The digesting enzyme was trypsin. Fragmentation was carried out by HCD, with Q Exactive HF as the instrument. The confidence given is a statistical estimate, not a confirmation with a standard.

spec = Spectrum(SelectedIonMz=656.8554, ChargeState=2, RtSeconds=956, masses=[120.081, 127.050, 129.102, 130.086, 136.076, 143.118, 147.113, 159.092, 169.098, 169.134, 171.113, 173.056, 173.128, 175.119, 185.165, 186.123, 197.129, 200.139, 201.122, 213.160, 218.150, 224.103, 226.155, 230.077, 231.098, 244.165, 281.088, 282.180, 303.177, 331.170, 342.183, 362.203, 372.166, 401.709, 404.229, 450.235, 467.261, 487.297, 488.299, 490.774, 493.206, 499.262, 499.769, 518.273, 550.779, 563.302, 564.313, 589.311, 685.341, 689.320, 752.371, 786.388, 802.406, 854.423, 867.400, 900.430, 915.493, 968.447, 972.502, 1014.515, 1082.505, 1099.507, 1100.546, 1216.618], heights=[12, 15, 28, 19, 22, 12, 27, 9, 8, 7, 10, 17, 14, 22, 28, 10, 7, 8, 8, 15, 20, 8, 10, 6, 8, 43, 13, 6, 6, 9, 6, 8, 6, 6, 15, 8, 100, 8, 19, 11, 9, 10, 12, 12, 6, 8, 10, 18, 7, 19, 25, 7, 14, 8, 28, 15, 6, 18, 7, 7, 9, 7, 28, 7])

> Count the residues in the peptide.
Peptide length = 12 residues.

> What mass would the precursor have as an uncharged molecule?
1311.696 Da, obtained as 2 × (m/z − 1.00728).

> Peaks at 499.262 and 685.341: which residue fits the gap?
It works out to 186.079, which fits tryptophan (W) (residue mass 186.079).

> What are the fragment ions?
129.102,y1-H2O
130.086,y1-NH3
147.113,y1
159.092,imm. W
185.165,a2
213.160,b2
282.180,b3-H2O
362.203,y4
499.262,y5
550.779,y10²⁺
685.341,y6
786.388,y7
900.430,y8
1100.546,y10

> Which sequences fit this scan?
VLSLNTWHGGTK
Confidence: 0.99
Not ruled out: none